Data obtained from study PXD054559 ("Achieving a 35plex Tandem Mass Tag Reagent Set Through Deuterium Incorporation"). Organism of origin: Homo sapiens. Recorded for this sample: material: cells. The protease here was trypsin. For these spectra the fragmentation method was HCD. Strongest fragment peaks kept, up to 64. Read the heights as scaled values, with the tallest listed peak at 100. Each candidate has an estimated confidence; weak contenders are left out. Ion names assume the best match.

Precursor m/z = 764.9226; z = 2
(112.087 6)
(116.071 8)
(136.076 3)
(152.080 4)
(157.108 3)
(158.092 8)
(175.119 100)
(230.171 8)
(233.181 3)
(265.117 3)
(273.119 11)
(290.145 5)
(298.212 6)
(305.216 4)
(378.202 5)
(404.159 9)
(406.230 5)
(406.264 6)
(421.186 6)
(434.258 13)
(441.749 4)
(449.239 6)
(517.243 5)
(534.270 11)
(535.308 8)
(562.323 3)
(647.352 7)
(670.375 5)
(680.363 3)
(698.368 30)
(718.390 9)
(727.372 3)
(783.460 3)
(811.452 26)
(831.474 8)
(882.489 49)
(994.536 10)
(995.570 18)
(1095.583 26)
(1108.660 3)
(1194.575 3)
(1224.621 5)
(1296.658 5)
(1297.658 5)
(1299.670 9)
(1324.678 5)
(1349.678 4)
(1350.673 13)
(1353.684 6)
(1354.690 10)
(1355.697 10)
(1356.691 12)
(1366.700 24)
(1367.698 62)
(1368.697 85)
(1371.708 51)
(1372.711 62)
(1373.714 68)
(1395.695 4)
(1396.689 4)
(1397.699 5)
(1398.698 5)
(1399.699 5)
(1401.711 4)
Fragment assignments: 175.119 is y1 +R; 290.145 is y2 +D; 421.186 is y3 +M; 534.270 is y4 +L; 647.352 is y5 +I; 718.390 is y6 +A; 831.474 is y7 +L; 994.536 is y8 +Y; 1095.583 is y9 +T; 434.258 is b1 +[TMTpro]-E; 535.308 is b2 +T; 698.368 is b3 +Y; 811.452 is b4 +L; 882.489 is b5 +A; 995.570 is b6 +I; 1108.660 is b7 +L; 157.108 is y1-H2O; 158.092 is y1-NH3; 273.119 is y2-NH3; 404.159 is y3-NH3; 517.243 is y4-NH3; 680.363 is b3-H2O; 406.264 is a1; 670.375 is a3; 783.460 is a4; 265.117 is int(TY); 298.212 is int(LAI); 378.202 is int(TYL); 449.239 is int(TYLA); 112.087 is imm R-NH3; 136.076 is imm Y; 305.216 is tag ion
Rank 1: [TMTpro]-ETYLAILMDR, confident
Species: Homo sapiens
Measured neutral mass: 1527.831 Da
Stretches of unproven order: none